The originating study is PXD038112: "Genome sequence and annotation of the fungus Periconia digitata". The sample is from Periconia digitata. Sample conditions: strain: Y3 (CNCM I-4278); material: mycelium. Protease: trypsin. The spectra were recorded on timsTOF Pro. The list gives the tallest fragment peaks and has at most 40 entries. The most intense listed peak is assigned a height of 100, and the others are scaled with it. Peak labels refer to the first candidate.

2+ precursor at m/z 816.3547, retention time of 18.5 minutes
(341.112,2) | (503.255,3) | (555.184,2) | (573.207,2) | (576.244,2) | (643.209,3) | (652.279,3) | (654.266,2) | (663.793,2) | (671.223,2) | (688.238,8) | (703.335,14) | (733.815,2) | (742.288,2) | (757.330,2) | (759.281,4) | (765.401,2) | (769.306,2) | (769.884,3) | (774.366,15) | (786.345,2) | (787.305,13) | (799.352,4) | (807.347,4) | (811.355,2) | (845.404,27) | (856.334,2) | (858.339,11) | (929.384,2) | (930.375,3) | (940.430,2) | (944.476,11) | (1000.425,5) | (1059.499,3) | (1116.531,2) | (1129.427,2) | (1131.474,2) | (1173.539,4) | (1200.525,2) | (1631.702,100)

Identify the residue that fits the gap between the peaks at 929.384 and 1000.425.
The observed gap, 71.041, agrees with the residue mass of alanine (A), 71.037.

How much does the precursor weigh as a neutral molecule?
Taking the proton mass 1.00728 off the m/z and then multiplying by 2 gives 1630.695 Da.

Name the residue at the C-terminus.
Arginine [R].

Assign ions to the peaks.
| m/z | ion |
|---|---|
| 503.255 | y5 |
| 703.335 | y7 +AE |
| 774.366 | y8 +A |
| 845.404 | y9 +A |
| 944.476 | y10 +V |
| 1059.499 | y11 +D |
| 1116.531 | y12 +G |
| 1173.539 | y13 +G |
| 573.207 | b6 |
| 688.238 | b7 +D |
| 787.305 | b8 +V |
| 858.339 | b9 +A |
| 929.384 | b10 +A |
| 1000.425 | b11 +A |
| 757.330 | y8-NH3 |
| 769.306 | b8-H2O |
| 807.347 | parent-H2O++ |
| 1631.702 | parent |

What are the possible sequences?
1. VDDEGGDVAAAEADAAR [very high, 99%]

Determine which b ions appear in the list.
b6, b7, b8, b9, b10 and b11.

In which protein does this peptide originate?
STI1 domain-containing protein (PDIGIT_LOCUS1198, A0A9W4XDS8), residues 283 to 299.